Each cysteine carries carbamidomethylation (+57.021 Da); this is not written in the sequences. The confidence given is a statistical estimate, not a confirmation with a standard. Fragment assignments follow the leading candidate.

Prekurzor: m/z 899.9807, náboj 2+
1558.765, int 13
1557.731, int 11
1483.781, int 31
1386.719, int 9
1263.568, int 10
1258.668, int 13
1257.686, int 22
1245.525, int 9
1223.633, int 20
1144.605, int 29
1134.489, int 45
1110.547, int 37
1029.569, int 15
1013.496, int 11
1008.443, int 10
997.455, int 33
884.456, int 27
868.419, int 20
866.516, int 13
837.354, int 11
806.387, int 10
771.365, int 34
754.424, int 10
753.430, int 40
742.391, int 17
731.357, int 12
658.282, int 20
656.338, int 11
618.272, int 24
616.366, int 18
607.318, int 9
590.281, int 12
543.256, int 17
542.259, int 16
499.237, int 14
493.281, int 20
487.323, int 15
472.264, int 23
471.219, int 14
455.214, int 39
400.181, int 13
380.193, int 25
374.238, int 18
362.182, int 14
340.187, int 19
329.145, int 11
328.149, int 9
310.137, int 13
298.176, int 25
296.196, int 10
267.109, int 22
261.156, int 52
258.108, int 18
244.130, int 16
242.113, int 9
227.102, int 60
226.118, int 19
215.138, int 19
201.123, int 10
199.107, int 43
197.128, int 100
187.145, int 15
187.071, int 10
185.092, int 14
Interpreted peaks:
| m/z | ion |
|---|---|
| 261.156 | y2 +NK |
| 374.238 | y3 +I |
| 487.323 | y4 +L |
| 616.366 | y5 +E |
| 753.430 | y6 +H |
| 866.516 | y7 +I |
| 1029.569 | y8 +Y |
| 1144.605 | y9 +D |
| 1257.686 | y10 +L |
| 1386.719 | y11 +E |
| 1483.781 | y12 +P |
| 742.391 | y12²⁺ |
| 215.138 | b2 +IT |
| 244.130 | y2-NH3 |
| 197.128 | b2-H2O |
| 298.176 | b3-H2O |
| 187.145 | a2 |
| 310.137 | int TPE-H2O |
| 328.149 | int TPE |
| 340.187 | int PEL |
| 362.182 | int IHE-H2O |
| 380.193 | int IHE |
| 455.214 | int PELD |
| 543.256 | int YIHE |
| 731.357 | int PELDYI |
Putative peptide: ITTPELDYIHELINK
P(correct): 99%
Close rivals: none close
Mods: none; Calculated mass: 1797.9513 Da; Explained intensity: 45%; Backbone bonds with an ion: 12 of 14; Protein match: Galactokinase-like protein (LMXM_34_2740, E9B6F3); Location: 387-401; Organism: Leishmania mexicana; Order not fixed by the main ion series: I1-T2, N14-K15

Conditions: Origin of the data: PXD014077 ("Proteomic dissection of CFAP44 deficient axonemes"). This sample is of Leishmania mexicana MHOM/GT/2001/U1103 origin. Enzyme used for proteolysis: trypsin. Note that the data were acquired on Q Exactive with HCD fragmentation.